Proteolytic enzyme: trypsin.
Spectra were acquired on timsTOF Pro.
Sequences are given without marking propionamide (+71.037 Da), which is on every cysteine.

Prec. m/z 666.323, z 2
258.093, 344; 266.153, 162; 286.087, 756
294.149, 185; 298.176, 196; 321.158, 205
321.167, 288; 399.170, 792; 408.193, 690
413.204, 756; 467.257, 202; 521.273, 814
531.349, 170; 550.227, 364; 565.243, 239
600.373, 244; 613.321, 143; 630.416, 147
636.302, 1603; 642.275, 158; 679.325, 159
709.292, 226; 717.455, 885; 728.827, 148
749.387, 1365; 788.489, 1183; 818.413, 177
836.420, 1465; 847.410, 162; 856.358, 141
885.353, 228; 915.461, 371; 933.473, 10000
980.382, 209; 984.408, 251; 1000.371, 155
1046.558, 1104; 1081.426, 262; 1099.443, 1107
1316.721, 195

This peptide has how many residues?
Residue count: 11.

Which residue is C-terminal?
Lysine, i.e. K.

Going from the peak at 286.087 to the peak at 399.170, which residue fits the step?
The spacing comes out at 113.083. That corresponds to leucine or isoleucine (L/I), residue mass 113.084.

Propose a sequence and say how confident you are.
[-17.0265]-QCLPSLDLSCK, 0.99

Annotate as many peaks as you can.
258.093 a2, 286.087 b2, 298.176 LPS internal, 321.158 y2, 399.170 b3, 408.193 y3, 413.204 PSLD internal, 521.273 y4, 565.243 b5-18, 613.321 PSLDLS internal, 636.302 y5, 749.387 y6, 818.413 y7-18, 836.420 y7, 915.461 y8-18, 933.473 y8, 1046.558 y9

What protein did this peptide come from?
DNA-dependent protein kinase catalytic subunit (PRKDC, P78527), residues 1498 to 1508.

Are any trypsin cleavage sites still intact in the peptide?
Missed sites: 0.